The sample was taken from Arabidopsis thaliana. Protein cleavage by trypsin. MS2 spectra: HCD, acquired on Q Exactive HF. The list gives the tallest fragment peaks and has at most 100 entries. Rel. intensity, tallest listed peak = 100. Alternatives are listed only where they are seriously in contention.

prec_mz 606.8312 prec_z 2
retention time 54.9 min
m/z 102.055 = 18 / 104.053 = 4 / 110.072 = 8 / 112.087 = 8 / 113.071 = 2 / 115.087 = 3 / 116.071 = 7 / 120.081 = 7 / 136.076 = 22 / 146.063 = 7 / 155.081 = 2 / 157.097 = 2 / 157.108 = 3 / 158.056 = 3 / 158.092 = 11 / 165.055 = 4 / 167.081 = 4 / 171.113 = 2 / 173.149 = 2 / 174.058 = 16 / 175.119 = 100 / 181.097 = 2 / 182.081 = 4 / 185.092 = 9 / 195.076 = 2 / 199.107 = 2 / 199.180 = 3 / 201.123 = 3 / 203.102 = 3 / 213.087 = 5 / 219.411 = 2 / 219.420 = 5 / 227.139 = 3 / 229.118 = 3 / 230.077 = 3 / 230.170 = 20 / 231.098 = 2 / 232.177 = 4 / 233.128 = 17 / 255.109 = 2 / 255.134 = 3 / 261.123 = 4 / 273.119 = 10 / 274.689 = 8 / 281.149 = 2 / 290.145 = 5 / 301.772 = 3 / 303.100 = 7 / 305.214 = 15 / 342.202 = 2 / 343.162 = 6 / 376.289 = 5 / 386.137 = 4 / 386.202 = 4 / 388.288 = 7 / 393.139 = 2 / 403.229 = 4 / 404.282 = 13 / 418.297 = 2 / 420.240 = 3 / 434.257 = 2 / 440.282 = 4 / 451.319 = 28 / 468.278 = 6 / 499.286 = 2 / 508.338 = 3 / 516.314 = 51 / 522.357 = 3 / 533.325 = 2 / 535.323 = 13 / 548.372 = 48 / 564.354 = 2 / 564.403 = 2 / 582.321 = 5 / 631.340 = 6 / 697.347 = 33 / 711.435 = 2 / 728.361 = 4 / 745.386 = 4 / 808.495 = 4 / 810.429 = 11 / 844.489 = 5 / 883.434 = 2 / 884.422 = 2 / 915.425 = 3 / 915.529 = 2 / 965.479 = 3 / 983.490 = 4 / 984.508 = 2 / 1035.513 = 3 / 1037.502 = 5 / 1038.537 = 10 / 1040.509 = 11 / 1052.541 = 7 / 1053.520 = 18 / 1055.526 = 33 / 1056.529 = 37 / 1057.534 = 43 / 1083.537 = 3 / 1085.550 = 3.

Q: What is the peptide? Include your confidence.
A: [TMTpro]-YNDLLDR - 99%

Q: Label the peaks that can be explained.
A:
112.087 imm R-NH3
136.076 imm Y
157.108 y1-H2O
158.092 y1-NH3
175.119 y1
273.119 y2-NH3
290.145 y2
305.214 intact tag
342.202 internal DLL
343.162 internal NDL
386.202 y3-NH3
403.229 y3
440.282 a1
468.278 b1
499.286 y4-NH3
516.314 y4
582.321 b2
631.340 y5
697.347 b3
728.361 y6-NH3
745.386 y6
810.429 b4
1038.537 b6

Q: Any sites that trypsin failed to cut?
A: No, none.